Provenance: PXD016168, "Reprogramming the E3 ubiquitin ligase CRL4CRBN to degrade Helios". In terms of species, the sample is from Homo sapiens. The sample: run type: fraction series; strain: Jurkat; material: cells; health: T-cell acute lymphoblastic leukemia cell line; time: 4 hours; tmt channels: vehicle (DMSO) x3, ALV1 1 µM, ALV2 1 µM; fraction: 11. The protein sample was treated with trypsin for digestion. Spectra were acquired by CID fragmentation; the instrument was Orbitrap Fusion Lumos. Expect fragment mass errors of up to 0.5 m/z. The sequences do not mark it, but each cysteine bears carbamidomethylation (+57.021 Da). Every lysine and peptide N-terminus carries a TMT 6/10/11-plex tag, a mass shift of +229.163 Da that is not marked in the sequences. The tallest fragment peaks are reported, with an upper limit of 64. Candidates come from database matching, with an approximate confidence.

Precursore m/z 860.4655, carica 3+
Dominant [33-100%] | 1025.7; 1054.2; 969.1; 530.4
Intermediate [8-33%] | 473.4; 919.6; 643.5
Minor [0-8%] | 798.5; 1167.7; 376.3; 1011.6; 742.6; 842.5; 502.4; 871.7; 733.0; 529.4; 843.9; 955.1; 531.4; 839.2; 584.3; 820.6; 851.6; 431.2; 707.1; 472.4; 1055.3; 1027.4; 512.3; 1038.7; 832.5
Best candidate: VHVSEEGAEPEAMLEVLGPK (confidence 99%)
Modifications: only the fixed ones
Precursor mass error: +1.1 ppm
Backbone bonds with an ion: 8 of 19
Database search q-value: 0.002
Protein's organism: Bos taurus
Measured neutral mass: 2578.375 Da
Order not shown by the fragments: V1-E9, P10-A12, M13-L14
Peak identities: 376.3 y1 | 473.4 y2 | 530.4 y3 | 531.4 y3 13C | 643.5 y4 | 733.0 b12^2 | 742.6 y5 | 871.7 y6 | 919.6 b15^2 | 969.1 b16^2 | 1025.7 b17^2 | 1054.2 b18^2 | 1167.7 b9